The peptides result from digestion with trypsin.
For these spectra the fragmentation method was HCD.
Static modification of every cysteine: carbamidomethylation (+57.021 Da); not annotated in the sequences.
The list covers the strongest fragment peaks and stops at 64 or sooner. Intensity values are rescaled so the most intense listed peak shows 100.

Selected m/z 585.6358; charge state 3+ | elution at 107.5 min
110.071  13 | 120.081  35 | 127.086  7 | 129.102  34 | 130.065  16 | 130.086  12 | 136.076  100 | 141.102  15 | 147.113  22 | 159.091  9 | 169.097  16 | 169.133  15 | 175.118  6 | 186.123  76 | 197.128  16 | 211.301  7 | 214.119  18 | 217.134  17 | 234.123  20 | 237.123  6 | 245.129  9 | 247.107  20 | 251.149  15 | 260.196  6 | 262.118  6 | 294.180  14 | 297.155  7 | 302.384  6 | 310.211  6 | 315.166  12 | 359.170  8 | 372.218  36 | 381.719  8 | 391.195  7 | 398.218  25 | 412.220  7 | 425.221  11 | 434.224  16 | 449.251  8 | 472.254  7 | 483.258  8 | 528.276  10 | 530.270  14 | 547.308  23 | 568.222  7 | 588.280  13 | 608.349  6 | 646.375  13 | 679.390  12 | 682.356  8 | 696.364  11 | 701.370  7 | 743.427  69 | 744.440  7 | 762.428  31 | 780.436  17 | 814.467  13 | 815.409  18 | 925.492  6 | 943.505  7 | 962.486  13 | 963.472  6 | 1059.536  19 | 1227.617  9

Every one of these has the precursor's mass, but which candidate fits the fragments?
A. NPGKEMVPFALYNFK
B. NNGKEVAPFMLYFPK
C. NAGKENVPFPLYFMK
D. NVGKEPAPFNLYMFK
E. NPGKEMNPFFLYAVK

Choice D, NVGKEPAPFNLYMFK.

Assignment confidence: almost certain
Annotation: 147.113: y1; 294.180: y2; 425.221: y3; 588.280: y4; 701.370: y5; 815.409: y6; 962.486: y7; 1059.536: y8; 530.270: y8++; 1227.617: y10; 214.119: b2; 528.276: b5; 696.364: b7; 129.102: y1-H2O; 130.086: y1-NH3; 186.123: a2; 297.155: int GKE-H2O; 315.166: int GKE; 359.170: int PFN; 391.195: int NLY; 412.220: int GKEP; 472.254: int PFNL; 120.081: imm F; 136.076: imm Y
Further peaks fit a co-eluting peptide: IHFPLATYAPVISAEK (3+, m/z 586.33): 251.149: b2; 398.218: b3; 434.224: y4; 547.308: y5; 608.349: b5; 646.375: y6; 679.390: b6; 743.427: y7; 780.436: b7; 814.467: y8; 943.505: b8